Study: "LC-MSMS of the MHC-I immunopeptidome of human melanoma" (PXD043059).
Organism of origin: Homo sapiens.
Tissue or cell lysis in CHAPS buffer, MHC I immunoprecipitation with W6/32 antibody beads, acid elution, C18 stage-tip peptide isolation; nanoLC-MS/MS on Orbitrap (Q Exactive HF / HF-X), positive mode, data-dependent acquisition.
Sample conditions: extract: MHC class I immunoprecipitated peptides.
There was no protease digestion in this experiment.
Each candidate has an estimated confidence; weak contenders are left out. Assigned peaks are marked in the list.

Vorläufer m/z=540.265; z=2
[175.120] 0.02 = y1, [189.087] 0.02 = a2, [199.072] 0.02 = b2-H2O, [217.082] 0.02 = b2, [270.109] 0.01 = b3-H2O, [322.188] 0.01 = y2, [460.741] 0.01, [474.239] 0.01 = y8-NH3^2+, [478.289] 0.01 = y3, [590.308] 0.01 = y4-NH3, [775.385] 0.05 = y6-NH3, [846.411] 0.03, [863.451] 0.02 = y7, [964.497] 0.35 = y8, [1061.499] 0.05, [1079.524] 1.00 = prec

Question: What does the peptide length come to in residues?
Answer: 9 amino acid residues.

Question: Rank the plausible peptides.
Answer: DTAGQERFR
ID confidence: 99%
Competing matches: none

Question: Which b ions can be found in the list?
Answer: b2.

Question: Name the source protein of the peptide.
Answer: Ras-related protein Rab-26 (RAB26, Q9ULW5), residues 119 to 127 (other genes whose proteins hold it: 24).

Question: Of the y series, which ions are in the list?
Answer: y1, y2, y3, y7 and y8.

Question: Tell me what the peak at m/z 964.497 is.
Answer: The peak at m/z 964.497 is y8: the last 8 residues (TAGQERFR), charge 1+.